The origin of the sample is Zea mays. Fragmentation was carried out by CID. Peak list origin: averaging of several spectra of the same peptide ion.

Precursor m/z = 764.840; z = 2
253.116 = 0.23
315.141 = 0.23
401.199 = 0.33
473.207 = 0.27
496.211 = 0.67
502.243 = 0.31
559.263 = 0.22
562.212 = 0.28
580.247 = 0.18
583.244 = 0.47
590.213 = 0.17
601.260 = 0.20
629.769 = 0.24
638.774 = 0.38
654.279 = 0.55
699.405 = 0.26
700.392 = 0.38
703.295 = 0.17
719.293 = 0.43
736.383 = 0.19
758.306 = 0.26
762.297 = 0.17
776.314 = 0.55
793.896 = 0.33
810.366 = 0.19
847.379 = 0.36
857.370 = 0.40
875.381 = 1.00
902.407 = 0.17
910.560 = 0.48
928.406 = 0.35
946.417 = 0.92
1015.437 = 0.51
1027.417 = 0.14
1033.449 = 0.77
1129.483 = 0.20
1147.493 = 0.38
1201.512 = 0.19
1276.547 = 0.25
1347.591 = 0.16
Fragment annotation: y(2) 253.12, y(4) 496.21, y(5) 583.24, y(6) 654.28, y(8) 810.37, y(10) 1027.42, b(4) 401.20, b(5) 502.24, b(6) 559.26, b(7) 719.29, b(8) 776.31, b(9) 875.38, b(10) 946.42, b(11) 1033.45, b(13) 1276.55, b(14) 1347.59, b(8)-H2O 758.31, b(9)-H2O 857.37, b(10)-H2O 928.41, b(11)-H2O 1015.44, b(12)-H2O 1201.51, a(9) 847.38, internal-WGA 315.14
Leading candidate: TALDTGC(cam)GVASWGAY [99%]
Mods: carbamidomethylation on C7; Share of listed intensity explained: 68%; Order taken from the database: T1-D4, W12-G13